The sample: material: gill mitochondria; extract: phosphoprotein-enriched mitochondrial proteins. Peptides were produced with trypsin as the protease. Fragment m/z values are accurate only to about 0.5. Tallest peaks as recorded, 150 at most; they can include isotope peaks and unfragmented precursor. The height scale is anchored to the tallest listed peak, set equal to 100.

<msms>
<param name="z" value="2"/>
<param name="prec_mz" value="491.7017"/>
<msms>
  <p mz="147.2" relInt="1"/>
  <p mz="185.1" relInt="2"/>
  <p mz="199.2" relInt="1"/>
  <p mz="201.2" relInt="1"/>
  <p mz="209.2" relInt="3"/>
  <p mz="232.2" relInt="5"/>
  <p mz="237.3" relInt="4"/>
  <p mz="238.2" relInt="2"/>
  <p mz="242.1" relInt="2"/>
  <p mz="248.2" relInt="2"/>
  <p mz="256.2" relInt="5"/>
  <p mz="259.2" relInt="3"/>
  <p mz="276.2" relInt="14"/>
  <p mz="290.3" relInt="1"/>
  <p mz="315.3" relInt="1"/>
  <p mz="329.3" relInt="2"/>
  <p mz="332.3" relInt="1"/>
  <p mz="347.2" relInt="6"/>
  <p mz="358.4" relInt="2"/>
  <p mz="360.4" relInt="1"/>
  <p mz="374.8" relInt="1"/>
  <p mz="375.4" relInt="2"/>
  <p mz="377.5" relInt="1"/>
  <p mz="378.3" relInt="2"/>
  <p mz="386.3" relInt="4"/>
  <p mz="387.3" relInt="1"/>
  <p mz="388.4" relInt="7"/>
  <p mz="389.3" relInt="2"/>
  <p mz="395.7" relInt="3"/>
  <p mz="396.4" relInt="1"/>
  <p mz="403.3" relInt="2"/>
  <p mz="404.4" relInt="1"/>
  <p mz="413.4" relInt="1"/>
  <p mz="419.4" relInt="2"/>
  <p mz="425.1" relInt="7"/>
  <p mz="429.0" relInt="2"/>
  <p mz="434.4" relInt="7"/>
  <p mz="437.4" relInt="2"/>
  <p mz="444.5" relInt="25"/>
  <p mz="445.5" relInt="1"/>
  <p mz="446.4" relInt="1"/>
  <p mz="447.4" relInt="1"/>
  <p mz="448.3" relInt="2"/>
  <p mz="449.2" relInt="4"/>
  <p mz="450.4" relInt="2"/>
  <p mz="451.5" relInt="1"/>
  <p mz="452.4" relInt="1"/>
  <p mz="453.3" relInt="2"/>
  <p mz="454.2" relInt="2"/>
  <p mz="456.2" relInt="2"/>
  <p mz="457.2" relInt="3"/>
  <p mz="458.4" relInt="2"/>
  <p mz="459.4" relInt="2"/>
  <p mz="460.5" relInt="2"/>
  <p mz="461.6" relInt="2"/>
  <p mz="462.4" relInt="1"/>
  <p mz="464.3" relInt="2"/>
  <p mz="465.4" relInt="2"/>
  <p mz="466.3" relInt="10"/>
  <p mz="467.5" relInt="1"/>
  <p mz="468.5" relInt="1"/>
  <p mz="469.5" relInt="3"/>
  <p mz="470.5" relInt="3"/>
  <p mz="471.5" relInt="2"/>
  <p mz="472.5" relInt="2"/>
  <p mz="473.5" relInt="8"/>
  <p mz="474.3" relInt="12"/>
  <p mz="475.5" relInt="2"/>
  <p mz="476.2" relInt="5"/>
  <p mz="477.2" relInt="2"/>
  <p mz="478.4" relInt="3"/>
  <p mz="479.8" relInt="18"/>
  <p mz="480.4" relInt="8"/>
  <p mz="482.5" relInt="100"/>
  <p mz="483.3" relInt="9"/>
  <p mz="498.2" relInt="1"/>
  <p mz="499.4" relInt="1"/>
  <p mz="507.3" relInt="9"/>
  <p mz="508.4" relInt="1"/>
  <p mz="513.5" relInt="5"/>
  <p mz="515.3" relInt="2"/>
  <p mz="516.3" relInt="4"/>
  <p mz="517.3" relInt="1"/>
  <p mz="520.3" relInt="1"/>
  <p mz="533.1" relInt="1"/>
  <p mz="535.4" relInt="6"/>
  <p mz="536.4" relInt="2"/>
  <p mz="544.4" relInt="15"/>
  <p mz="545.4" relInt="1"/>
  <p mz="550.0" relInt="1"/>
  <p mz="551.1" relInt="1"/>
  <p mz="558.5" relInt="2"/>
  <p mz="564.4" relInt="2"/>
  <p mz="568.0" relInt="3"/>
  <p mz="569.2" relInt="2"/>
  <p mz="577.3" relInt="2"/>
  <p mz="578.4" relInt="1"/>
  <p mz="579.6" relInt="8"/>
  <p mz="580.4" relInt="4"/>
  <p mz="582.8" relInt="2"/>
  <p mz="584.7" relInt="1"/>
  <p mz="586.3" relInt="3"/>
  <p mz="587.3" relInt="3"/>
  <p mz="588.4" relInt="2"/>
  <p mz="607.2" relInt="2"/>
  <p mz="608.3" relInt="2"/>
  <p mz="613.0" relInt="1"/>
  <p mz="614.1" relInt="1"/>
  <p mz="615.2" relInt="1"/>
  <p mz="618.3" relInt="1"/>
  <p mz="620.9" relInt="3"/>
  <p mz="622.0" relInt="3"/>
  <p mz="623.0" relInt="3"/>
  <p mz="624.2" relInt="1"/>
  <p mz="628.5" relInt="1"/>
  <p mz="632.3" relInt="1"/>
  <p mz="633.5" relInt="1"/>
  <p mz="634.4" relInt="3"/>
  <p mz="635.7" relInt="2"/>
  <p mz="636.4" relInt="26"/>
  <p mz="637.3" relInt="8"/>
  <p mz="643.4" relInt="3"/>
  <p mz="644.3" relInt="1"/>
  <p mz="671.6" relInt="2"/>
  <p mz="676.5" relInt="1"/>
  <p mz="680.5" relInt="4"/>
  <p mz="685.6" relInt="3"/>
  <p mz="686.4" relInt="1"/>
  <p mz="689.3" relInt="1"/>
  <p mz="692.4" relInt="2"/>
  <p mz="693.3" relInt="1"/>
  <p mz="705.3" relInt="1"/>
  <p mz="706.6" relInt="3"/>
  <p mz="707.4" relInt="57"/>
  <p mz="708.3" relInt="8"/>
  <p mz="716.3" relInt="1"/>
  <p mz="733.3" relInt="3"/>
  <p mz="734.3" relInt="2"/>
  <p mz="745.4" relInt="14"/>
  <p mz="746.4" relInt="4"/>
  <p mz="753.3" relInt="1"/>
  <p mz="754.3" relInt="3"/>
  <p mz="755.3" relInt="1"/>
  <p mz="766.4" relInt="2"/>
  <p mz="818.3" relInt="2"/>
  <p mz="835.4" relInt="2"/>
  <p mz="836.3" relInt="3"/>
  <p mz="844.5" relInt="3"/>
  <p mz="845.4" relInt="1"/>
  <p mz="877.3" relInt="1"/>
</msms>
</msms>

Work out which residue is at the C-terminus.
K, lysine.

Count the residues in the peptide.
It contains 8 residues.

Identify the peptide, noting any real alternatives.
DC(cam)AEC(cam)SLK
Probability: 99%
Lower-ranked matches: none

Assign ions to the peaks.
507.3 is y4; 636.4 is y5; 707.4 is y6; 276.2 is b2; 476.2 is b4; 836.3 is b7; 248.2 is a2; 482.5 is p-H2O++; 477.2 is b4 M+1; 508.4 is y4 M+1; 637.3 is y5 M+1; 708.3 is y6 M+1

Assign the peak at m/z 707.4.
That peak, m/z 707.4, is y6: the last 6 residues (AECSLK), charge 1+.

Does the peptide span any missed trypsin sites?
It has none.

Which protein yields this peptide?
Thymidine phosphorylase (A0A8W8J1Q4), residues 366 to 373 (shared; other genes: 1).